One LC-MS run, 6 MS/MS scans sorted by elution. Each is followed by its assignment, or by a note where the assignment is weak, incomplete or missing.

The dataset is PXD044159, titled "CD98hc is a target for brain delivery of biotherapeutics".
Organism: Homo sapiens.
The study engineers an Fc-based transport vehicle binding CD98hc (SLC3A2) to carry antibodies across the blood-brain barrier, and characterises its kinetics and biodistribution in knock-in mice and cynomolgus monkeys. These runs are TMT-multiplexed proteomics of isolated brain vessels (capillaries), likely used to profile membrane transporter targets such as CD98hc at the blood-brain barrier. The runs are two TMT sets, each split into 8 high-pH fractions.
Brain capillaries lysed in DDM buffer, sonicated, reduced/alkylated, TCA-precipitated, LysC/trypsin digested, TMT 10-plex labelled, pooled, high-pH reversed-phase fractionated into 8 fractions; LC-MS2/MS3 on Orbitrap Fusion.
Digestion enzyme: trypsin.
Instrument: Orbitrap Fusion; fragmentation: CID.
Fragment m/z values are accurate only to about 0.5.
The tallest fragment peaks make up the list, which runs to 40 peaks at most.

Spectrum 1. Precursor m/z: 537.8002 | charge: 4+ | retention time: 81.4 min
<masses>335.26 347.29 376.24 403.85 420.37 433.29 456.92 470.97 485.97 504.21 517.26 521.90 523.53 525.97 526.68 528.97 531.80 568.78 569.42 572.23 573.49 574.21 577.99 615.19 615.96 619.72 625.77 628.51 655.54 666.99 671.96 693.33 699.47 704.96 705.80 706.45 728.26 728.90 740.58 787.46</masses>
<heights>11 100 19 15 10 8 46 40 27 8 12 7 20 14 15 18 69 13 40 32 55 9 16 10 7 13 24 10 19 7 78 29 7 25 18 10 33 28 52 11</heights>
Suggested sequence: (+229.16)-GDP(+15.99)GPP(+15.99)GPPPVILP(+15.99)GM(+15.99)K(+229.16) (35%)
Peak labels: y1+ at 376.24 | y4+ at 693.33 | y4++ at 347.29 | y5++ at 403.85 | y10++ at 655.54 | y12++ at 740.58 | b4+ at 572.23 | b9++ at 517.26 | b11++ at 615.19 | b12++ at 671.96 | b13++ at 728.26

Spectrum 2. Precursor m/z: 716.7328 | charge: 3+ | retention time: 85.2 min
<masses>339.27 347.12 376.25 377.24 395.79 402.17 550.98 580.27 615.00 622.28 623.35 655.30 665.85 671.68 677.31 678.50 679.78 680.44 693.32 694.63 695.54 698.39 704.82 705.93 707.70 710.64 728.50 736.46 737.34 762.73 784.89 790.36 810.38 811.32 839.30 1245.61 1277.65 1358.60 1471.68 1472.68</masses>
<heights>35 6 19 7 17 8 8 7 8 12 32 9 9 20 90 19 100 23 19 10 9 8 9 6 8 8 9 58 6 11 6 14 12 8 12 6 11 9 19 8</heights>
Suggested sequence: (+229.16)-GDP(+15.99)GPP(+15.99)GP(+15.99)PPVILPGM(+15.99)K(+229.16) (10%); else (+229.16)-GDP(+15.99)GPP(+15.99)GPP(+15.99)PVILPGM(+15.99)K(+229.16) (10%); else (+229.16)-GDP(+15.99)GPP(+15.99)GPPP(+15.99)VILPGM(+15.99)K(+229.16) (10%)
Too few site-determining ions to place the modification firmly.
Peak labels (top candidate): y1+ at 376.25 | y3+ at 580.27 | y4+ at 677.31 | y4++ at 339.27 | y5+ at 790.36 | y5++ at 395.79 | y10++ at 655.30 | b2+ at 402.17 | b7+ at 839.30 | b11+ at 1245.61 | b11++ at 623.35 | b12+ at 1358.60 | b12++ at 679.78 | b13+ at 1471.68 | b13++ at 736.46 | b14++ at 784.89 | prec-H2O+++ at 710.64 | y4+ isotope at 678.50 | b13+ isotope at 1472.68

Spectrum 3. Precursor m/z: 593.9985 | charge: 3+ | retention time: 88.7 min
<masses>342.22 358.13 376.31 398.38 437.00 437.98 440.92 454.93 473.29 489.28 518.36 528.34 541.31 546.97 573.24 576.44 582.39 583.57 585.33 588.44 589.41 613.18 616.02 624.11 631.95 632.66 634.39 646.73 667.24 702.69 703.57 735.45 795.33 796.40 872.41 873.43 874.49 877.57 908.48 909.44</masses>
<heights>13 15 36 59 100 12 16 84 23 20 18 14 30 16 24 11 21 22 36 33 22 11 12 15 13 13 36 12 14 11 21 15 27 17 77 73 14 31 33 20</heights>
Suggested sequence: (+229.16)-GAP(+15.99)GPP(+15.99)GLP(+15.99)GSVDLLR (35%)
Peak labels: y8+ at 872.41 | y8++ at 437.00 | b2+ at 358.13 | b4+ at 528.34 | b7+ at 795.33 | b8+ at 908.48 | b8++ at 454.93 | b11++ at 583.57 | b12++ at 632.66 | b7+ isotope at 796.40 | b8+ isotope at 909.44

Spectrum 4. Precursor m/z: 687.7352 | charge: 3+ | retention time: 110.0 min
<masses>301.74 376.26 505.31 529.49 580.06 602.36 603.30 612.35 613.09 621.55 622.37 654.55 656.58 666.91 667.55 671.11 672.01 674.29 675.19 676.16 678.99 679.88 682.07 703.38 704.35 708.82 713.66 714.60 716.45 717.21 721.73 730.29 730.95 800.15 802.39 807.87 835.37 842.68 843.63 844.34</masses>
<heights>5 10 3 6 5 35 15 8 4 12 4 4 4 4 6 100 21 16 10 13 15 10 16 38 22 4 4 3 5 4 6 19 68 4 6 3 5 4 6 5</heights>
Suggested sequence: (+229.16)-GISQTN(+0.98)LITTVTPEK(+229.16) (60%); else (+229.16)-GISQ(+0.98)TNLITTVTPEK(+229.16) (20%)
Too few site-determining ions to place the modification firmly.
Peak labels (top candidate): y1+ at 376.26 | y2+ at 505.31 | y3+ at 602.36 | y3++ at 301.74 | y4+ at 703.38 | y5+ at 802.39 | b5+ at 716.45 | b8++ at 529.49 | b12++ at 730.29 | b14++ at 843.63 | b10-H2O++ at 621.55 | b11-H2O++ at 671.11 | prec-H2O+++ at 682.07 | y3+ isotope at 603.30 | y4+ isotope at 704.35

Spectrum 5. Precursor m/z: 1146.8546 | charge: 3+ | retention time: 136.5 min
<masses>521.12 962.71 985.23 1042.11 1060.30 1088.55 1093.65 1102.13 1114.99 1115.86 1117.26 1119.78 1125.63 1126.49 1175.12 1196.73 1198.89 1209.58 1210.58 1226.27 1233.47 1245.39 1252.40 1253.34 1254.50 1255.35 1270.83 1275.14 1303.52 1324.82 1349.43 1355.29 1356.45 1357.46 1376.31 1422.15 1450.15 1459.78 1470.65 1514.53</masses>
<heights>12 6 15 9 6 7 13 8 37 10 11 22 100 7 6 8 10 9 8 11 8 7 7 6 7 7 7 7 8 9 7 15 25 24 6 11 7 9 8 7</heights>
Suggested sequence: (+229.16)-VGQSMNM(+15.99)GSDFDVFAHITNNTAEEYVC(+57.02)R selected as M+1 (30%); else (+229.16)-VGQSM(+15.99)NMGSDFDVFAHITNNTAEEYVC(+57.02)R selected as M+1 (25%)
Too few site-determining ions to place the modification firmly.
Peak labels (top candidate): y10+ at 1255.35 | y11+ at 1356.45 | y16++ at 962.71 | y18++ at 1093.65 | b10+ at 1252.40 | b12+ at 1514.53 | b16++ at 985.23 | b10+ isotope at 1253.34 | y11+ isotope at 1357.46

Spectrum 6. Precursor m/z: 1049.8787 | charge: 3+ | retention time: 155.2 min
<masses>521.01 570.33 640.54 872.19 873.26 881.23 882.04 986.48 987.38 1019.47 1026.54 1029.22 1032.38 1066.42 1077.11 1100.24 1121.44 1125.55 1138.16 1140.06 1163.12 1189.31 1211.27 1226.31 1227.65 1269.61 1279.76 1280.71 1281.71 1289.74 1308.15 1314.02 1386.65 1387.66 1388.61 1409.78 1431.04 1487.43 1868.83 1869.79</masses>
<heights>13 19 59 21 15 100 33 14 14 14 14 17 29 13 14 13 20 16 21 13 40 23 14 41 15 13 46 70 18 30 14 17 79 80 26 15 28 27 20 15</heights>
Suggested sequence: (+229.16)-IN(+0.98)LPPSTGC(+57.02)GC(+57.02)PPGTEPPVLASEVQALR (20%); else (+229.16)-INLPPSTGC(+57.02)GC(+57.02)PPGTEPPVLASEVQALR selected as M+1 (15%)
The 1 Da shift has two readings: isotope or deamidation.
Peak labels (top candidate): y9+ at 986.48 | y12+ at 1279.76 | y12++ at 640.54 | y17++ at 881.23 | b10+ at 1227.65 | b11+ at 1387.66 | b16+ at 1868.83 | b18++ at 1032.38 | b20++ at 1138.16 | b26++ at 1431.04 | b27++ at 1487.43 | y17-H2O++ at 872.19 | b11+ isotope at 1388.61 | b16+ isotope at 1869.79